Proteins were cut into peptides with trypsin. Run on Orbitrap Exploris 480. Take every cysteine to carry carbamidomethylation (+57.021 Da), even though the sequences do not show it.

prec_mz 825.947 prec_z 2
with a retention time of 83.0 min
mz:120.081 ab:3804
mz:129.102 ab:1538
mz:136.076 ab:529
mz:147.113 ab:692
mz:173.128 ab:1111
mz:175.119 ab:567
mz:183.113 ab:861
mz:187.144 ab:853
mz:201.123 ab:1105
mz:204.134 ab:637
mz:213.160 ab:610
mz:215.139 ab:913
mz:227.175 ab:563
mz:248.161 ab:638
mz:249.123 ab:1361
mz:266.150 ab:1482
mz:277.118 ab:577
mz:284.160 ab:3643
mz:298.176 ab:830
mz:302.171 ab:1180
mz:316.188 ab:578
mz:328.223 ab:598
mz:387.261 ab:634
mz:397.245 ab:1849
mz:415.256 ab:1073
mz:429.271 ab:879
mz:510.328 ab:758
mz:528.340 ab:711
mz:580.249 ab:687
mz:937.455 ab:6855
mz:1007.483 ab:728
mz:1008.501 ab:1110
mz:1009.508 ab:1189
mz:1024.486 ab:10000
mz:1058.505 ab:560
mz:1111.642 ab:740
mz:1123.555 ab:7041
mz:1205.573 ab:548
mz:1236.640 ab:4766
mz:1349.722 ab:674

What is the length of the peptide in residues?
Residue count: 15.

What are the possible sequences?
VTTILVSPFISCSAR
ID confidence: 99%

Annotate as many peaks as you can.
120.08 Imm-F
173.13 a2
175.12 y1
183.11 b2-18
187.14 internal-TI-28
201.12 b2
213.16 internal-LV
215.14 internal-TI
227.18 internal-IL
284.16 b3-18
298.18 internal-TTI-18
302.17 b3
316.19 internal-TTI
328.22 internal-TIL
387.26 a4
397.25 b4-18
415.26 b4
429.27 internal-TTIL
510.33 b5-18
528.34 b5
580.25 y5
937.46 y8
1024.49 y9
1123.56 y10
1236.64 y11
1349.72 y12

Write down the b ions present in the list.
b2, b3, b4 and b5.

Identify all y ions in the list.
y1, y5, y8, y9, y10, y11 and y12.